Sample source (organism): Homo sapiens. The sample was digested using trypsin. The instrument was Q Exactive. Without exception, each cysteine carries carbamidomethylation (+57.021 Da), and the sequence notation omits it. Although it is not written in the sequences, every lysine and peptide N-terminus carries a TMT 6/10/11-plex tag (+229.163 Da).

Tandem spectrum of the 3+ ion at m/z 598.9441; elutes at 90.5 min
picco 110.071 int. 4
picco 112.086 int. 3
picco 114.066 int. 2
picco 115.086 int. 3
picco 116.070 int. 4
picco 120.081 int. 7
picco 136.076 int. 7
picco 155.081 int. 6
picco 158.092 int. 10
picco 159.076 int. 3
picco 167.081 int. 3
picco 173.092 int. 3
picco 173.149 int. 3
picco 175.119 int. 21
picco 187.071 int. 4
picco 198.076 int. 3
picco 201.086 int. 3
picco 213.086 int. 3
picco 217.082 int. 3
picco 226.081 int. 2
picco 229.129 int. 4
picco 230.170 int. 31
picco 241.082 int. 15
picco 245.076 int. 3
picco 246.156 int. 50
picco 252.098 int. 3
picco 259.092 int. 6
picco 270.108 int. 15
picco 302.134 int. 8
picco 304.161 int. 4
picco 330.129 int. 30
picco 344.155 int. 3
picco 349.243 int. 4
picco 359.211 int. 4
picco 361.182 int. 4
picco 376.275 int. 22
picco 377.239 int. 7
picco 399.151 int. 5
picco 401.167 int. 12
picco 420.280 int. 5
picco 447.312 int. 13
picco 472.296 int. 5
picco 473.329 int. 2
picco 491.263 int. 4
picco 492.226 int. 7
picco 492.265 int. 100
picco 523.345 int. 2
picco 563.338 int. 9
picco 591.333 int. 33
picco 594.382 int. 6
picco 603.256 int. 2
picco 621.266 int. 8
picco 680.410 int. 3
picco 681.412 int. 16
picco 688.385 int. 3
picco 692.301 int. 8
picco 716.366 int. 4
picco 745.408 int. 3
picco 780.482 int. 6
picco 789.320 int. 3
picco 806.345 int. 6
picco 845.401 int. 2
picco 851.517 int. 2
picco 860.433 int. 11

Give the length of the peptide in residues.
Length: 14 residues.

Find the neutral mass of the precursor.
1793.810 Da, from (m/z − 1.00728) × 3.

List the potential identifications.
FDVPGDENAEMDAR
Reliability: very high

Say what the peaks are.
112.086 immonium R-NH3 | 120.081 immonium F | 155.081 internal-PG | 158.092 y1-NH3 | 159.076 internal-DA-CO | 173.092 internal-AE-CO | 175.119 y1 | 187.071 internal-DA | 201.086 internal-AE | 217.082 internal-DE-CO | 229.129 y2-NH3 | 230.170 cleaved tag | 245.076 internal-DE | 246.156 y2 | 270.108 internal-PGD | 302.134 y5-H2O 2+ | 344.155 y3-NH3 | 349.243 a1 | 361.182 y3 | 377.239 b1 | 399.151 internal-PGDE | 492.226 y4 | 492.265 b2 | 563.338 a3 | 591.333 b3 | 603.256 y5-H2O | 621.266 y5 | 688.385 b4 | 692.301 y6 | 745.408 b5 | 789.320 y7-NH3 | 806.345 y7 | 860.433 b6

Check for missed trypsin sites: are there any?
No missed cleavages.

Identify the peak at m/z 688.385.
The ion b4 gives the peak at m/z 688.385; it corresponds to the first 4 residues (FDVP), charge 1+.